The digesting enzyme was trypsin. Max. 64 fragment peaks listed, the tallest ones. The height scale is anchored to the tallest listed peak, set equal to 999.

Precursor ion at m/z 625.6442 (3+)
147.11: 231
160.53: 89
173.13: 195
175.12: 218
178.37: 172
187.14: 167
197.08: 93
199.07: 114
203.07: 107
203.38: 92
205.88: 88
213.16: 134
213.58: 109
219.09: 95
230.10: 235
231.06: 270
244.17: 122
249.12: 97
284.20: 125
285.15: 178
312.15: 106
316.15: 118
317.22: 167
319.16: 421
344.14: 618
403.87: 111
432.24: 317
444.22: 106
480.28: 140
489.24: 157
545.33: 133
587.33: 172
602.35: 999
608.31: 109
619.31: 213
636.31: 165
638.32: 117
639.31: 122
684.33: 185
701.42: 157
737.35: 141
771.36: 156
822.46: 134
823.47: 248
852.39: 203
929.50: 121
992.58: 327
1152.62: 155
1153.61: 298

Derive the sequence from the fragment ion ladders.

With a charge of 3+, the precursor at m/z 625.6442 amounts to 1873.911 Da as a neutral molecule.

The y series goes from the C-terminus, and its starting value is water plus a proton (19.018):
y1 147.11: +128.09 = K
y2 319.16: +172.05 = D(+57.02)
y3 432.24: +113.08 = L/I
y4 545.33: +113.09 = L/I
y5 602.35: +57.02 = G
y6 701.42: +99.07 = V
y8 929.50: +228.08 = perhaps M + P, or N + N (order unknown)
MH+ minus the last y ion: 945.42 = unidentified residues

The b series goes from the N-terminus, and its starting value is a proton (1.007):
b2 231.06: +230.05 = a gap consistent with D + D
b3 344.14: +113.08 = L/I

The complement of y 929.50 lies 602.29 from b 344.14: unidentified residues

Partial sequence: [230.05 Da]L[602.29 Da][228.08 Da]VGLLD[+57.0215]K. Any L could be I.

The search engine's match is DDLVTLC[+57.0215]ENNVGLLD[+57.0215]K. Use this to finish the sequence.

- DD: calculated 230.054, observed 230.05
- VTLC[+57.0215]E: calculated 602.273, observed 602.29
- NN: calculated 228.086, observed 228.08
Calculated mass 1873.909 Da; observed 1873.911 Da.

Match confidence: 90%
Matched peaks: 147.11: y_1 | 203.07: a_2 | 231.06: b_2 | 284.20: internal-GLL | 316.15: a_3 | 319.16: y_2 | 344.14: b_3 | 432.24: y_3 | 545.33: y_4 | 602.35: y_5 | 701.42: y_6 | 929.50: y_8